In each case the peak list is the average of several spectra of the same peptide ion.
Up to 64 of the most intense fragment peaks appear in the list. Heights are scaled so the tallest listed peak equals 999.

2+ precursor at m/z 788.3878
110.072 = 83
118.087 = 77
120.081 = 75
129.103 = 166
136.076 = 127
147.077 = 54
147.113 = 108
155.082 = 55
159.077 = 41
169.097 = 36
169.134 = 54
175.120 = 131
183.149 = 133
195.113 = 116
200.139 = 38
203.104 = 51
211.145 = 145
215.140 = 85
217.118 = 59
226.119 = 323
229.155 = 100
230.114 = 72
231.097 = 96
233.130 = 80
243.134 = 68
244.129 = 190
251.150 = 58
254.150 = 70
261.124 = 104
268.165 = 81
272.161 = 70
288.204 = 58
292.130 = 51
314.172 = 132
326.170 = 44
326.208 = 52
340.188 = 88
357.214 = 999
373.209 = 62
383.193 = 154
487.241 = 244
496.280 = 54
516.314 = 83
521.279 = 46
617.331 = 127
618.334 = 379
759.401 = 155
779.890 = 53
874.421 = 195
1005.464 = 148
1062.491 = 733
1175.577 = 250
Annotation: y(1) = 175.120, y(2) = 288.204, y(4) = 516.314, y(6) = 759.401, y(7) = 874.421, y(8) = 1005.464, y(9) = 1062.491, y(10) = 1175.577, b(3) = 272.161, b(3)-H2O = 254.150, b(4)-H2O = 383.193, b(5)-H2O = 496.280
Best candidate: IGTELGMDQDEVLR (prob. 0.99)
Mods: none
Cleavages seen: 9 of 13

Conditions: Organism(s): Escherichia coli. Fragmentation type: HCD.